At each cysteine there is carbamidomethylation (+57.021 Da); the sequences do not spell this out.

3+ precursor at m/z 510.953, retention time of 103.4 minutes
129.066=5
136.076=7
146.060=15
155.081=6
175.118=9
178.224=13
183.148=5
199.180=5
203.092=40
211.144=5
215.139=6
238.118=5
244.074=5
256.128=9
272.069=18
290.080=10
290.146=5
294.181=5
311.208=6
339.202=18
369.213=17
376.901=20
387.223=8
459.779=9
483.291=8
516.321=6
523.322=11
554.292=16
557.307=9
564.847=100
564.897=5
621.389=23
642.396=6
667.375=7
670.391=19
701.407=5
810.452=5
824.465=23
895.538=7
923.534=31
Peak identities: y1 at 175.118, b2-H2O at 272.069, b2 at 290.080, y2 at 290.146, y9^3 at 376.901, y7^2 at 459.779, y8^2 at 516.321, y9^2 at 564.847, y10^2 at 621.389, y11^2 at 701.407
Peptide: ECLPLIVFLRN(+0.98)R (prob. 98%)
Share of listed intensity explained: 39%
Observed mass: 1529.837 Da

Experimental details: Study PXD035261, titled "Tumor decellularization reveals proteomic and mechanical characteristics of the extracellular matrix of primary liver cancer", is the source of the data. The sample was obtained from Homo sapiens. Protease: trypsin. Fragmentation by HCD; spectra measured on Orbitrap Fusion Lumos.